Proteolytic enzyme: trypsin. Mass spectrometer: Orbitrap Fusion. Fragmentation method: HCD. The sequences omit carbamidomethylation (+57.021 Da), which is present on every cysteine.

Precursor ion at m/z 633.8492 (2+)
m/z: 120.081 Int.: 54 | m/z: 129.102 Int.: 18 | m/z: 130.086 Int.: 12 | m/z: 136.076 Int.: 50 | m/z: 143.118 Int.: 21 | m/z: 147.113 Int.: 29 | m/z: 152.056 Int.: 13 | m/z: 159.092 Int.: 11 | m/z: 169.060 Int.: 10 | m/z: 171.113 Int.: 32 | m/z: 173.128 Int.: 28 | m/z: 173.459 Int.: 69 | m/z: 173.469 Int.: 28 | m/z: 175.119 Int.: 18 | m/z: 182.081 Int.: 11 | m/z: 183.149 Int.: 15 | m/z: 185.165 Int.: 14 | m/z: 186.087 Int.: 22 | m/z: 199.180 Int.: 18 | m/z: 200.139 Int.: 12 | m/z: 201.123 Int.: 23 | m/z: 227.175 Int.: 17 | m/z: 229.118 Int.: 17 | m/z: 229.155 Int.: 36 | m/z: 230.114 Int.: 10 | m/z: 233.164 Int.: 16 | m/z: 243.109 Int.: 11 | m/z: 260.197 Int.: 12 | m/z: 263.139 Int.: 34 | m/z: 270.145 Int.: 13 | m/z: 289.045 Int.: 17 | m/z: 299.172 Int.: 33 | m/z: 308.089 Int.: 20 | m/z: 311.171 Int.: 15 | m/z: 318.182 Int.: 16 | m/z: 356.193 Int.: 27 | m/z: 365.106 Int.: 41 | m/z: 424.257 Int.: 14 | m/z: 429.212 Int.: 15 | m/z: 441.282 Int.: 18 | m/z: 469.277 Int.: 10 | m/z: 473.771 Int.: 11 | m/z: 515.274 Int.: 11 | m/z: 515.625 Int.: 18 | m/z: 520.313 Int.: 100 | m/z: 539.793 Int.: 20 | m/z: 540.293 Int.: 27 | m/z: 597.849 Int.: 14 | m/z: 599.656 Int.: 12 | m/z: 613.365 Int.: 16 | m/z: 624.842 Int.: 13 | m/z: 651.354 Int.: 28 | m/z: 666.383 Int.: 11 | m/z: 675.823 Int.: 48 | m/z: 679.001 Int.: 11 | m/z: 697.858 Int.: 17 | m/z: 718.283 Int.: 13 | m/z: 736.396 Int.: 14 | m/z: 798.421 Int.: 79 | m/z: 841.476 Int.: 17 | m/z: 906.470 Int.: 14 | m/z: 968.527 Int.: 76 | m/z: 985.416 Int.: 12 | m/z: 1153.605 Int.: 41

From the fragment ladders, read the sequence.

Precursor neutral mass is 1265.684 Da (m/z 633.8492, charge state 2+).

y series, read from the C-terminus, starting from water plus a proton (19.018):
y1 147.113: +128.095 = K
y2 260.197: +113.084 = L/I
y4 520.313: +260.116 = possibly L/I + M(+15.99), or P + Y (order not shown)
y5 651.354: +131.041 = M
y6 798.421: +147.067 = F
y8 968.527: +170.106 = possibly A + V, or G + L/I (order not shown)
y10 1153.605: +185.078 = possibly A + N, or G + Q (order not shown)
Last y ion to MH+: 113.09 = L/I

Starting from a proton (1.007), the b series reads from the N-terminus:
b2 171.113: +170.106 = possibly A + V, or G + L/I (order not shown)
b3 299.172: +128.059 = Q
b4 356.193: +57.021 = G
b5 469.277: +113.084 = L/I

Joining the ladders at b 171.113 and y 1153.605: 57.02 = G

What the steps support is LGQGLFM<260.116>LK; they leave the rest open. Read L as L or I.

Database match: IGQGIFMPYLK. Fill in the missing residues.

PY accounts for the 260.116 gap (calc. 260.116).
Peptide mass: 1265.684 Da (calculated).

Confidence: secure, 99%
Ions assigned: 520.313 y4+ | 798.421 y6+ | 968.527 y8+ | 120.081 imm F | 136.076 imm Y | 1153.605 y10+ | 299.172 b3+ | 171.113 b2+ | 147.113 y1+ | 651.354 y5+ | 356.193 b4+ | 186.087 GQ internal | 143.118 a2+ | 129.102 y1-H2O+ | 441.282 a5+ | 318.182 GIF internal | 624.842 prec-H2O++ | 130.086 y1-NH3+ | 260.197 y2+ | 243.109 GQG internal | 469.277 b5+